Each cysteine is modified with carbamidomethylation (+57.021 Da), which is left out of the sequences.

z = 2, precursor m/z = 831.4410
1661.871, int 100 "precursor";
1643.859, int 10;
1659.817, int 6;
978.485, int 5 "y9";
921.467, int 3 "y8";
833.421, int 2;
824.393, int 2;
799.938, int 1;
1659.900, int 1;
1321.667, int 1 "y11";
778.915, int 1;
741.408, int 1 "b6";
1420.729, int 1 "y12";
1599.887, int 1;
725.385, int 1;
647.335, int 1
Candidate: QLVEK(+86.04)GPQYGTVEK (prob. 0.35)
Observed mass: 1660.867 Da

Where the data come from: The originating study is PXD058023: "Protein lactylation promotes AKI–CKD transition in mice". Source organism: Mus musculus. Sample details: material: kidney. The proteins underwent trypsin digestion. The spectra were recorded on timsTOF Pro. Note that fragments of known charge are reported as if singly charged.